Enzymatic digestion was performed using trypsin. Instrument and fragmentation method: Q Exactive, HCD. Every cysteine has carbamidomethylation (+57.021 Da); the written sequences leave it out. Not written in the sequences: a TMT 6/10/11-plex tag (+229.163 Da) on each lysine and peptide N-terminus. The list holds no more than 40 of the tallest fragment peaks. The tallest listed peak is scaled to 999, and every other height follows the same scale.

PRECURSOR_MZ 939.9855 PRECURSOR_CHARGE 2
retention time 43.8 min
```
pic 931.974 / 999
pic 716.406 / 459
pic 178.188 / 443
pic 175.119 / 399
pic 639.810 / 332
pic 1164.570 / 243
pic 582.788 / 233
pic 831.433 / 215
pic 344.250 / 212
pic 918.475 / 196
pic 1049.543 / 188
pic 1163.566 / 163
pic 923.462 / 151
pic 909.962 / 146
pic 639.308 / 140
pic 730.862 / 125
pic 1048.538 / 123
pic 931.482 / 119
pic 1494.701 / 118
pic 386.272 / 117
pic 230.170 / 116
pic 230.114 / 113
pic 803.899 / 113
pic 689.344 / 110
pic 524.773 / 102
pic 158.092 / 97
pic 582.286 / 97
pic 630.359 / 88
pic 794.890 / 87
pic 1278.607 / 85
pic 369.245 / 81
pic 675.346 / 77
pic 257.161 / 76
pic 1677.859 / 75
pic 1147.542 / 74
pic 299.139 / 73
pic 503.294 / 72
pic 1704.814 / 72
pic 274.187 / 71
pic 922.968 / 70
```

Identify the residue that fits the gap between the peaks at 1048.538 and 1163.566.
Observed difference: 115.028. Matching residue: aspartate (D). Residue mass: 115.027.

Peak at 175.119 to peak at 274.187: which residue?
The separation is 99.068, consistent with valine (V) at residue mass 99.068.

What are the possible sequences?
RFNTANDDNVTQVR
Certainty: 99%

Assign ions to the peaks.
175.12: y1 | 274.19: y2 | 503.29: y4 | 716.41: y6 | 831.43: y7 | 386.27: b1 | 1048.54: b7 | 524.77: b7^2 | 1163.57: b8 | 582.29: b8^2 | 639.31: b9^2 | 158.09: y1-NH3 | 257.16: y2-NH3 | 630.36: b3-NH3 | 794.89: b12-NH3^2 | 230.17: intact tag